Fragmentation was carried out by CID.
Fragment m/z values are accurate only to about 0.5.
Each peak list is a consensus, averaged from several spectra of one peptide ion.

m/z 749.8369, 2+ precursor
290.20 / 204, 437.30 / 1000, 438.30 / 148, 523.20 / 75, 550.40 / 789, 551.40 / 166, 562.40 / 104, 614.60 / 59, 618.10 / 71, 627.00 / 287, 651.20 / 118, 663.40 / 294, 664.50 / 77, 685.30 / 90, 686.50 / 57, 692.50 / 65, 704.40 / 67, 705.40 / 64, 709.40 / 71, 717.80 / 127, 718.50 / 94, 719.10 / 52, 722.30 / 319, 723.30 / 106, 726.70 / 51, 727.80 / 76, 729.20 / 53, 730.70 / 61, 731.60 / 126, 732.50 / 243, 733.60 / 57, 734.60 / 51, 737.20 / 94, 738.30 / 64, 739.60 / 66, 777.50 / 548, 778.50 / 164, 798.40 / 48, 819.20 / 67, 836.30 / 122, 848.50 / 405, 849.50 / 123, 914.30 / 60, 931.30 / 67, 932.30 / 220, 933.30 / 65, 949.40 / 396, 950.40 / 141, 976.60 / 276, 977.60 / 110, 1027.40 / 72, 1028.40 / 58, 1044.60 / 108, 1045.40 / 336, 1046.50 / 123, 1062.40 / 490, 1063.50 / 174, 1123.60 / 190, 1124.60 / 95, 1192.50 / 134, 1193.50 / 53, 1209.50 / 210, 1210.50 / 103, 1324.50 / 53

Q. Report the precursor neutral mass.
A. With 1.00728 as the proton mass, (m/z − 1.00728) × 2 = 1497.659 Da.

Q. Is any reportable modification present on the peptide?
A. Yes, it has oxidation on M4.

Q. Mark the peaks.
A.
ion	m/z
y2	290.20
y3	437.30
y4	550.40
y5	663.40
y6	777.50
y7	848.50
y8	976.60
y9	1123.60
y9²⁺	562.40
y10²⁺	627.00
y11²⁺	692.50
b4	523.20
b5	651.20
b6	722.30
b7	836.30
b8	949.40
b9	1062.40
b10	1209.50
b11	1324.50
b6-H2O	704.40
b8-H2O	931.30
b8-NH3	932.30
b10-NH3	1192.50
y3+i	438.30
y4+i	551.40
y5+i	664.50
b6+i	723.30
y6+i	778.50
y7+i	849.50
b8-NH3+i	933.30
b8+i	950.40
y8+i	977.60
b9+i	1063.50
y9+i	1124.60
b10-NH3+i	1193.50
b10+i	1210.50

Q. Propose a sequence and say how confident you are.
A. DMEM[Oxidation]QANLLFDR (0.99)

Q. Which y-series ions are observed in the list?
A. y2, y3, y4, y5, y6, y7, y8, y9, y10 and y11.

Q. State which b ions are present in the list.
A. b4, b5, b6, b7, b8, b9, b10 and b11.